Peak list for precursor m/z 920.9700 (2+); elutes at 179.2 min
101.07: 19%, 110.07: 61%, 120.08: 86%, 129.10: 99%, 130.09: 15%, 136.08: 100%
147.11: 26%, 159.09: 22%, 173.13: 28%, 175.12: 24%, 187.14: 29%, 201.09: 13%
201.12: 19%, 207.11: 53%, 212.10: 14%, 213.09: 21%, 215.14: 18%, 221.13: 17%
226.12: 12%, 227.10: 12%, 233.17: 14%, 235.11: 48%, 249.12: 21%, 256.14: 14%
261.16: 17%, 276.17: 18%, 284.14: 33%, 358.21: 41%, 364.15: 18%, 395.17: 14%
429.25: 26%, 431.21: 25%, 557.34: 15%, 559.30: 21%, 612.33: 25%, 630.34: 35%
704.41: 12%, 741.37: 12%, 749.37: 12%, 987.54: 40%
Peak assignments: 147.11 is y1 +K, 261.16 is y2 +N, 358.21 is y3 +P, 429.25 is y4 +A, 557.34 is y5 +K, 704.41 is y6 +F, 987.54 is y8 +PW, 235.11 is b2 +YA, 364.15 is b3 +E, 129.10 is y1-H2O, 130.09 is y1-NH3, 207.11 is a2, 201.09 is int AE, 212.10 is int PN, 221.13 is int TF-CO, 227.10 is int EP, 249.12 is int TF, 256.14 is int PW-CO, 276.17 is int FK, 284.14 is int PW, 431.21 is int PWF, 559.30 is int PWFK, 630.34 is int PWFKA, 120.08 is imm(F), 136.08 is imm(Y), 159.09 is imm(W)
Shortlist:
* YAETFLEPWFKAPNK: 0.99
Mods: none
Share of listed intensity explained: 73%
Cleavages seen: 9 of 14
From protein: THUMP domain-containing protein 1 (THUMPD1, Q9NXG2)
Position in protein: 179-193
Species: Homo sapiens
Neutral mass: 1839.925 Da

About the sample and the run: The sample derives from Homo sapiens. Conditions of this sample: material: peripheral blood mononuclear cells; treatment: inflammatory stimulation; extract: cytoplasmic protein fraction; method: Q Exactive, shotgun LC-MS/MS. Proteins were subjected to digestion with trypsin. Peptides were fragmented with HCD.